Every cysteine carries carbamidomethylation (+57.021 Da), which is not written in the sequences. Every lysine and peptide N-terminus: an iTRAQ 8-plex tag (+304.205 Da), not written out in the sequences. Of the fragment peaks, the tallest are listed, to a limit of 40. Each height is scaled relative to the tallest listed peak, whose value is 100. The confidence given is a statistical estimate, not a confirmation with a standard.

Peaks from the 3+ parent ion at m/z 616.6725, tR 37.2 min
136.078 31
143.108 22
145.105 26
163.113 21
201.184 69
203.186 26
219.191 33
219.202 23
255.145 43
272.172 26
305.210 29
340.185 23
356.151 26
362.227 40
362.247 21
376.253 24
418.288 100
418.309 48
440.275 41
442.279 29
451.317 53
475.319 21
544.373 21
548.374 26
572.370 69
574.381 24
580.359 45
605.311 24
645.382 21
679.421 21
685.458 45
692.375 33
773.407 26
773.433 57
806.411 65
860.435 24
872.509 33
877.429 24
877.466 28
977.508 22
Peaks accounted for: 272.172 -> y2 +PR, 442.279 -> y4 +GL, 692.375 -> y6 +SY, 806.411 -> y7 +N, 877.466 -> y8 +A, 773.433 -> b4, 872.509 -> b5 +V, 255.145 -> y2-NH3, 860.435 -> y8-NH3, 136.078 -> imm. Y
Assignment: LPEEVVANSYGLPR
Reliability: 99%
Other candidates: none
Modified residues: only the fixed ones; Chemical formula: C76[13C]7H134N21[15N]O25; Theoretical neutral mass: 1847.0096 Da; Explained intensity: 27%; Observed mass: 1846.996 Da

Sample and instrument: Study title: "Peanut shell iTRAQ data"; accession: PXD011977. Organism(s): Arachis hypogaea. The sample: run type: fraction series; material: shell; extract: high-pH reversed-phase peptide fraction; itraq channels: mixed treatment conditions. Protein cleavage by trypsin. Note that the instrument was TripleTOF 5600.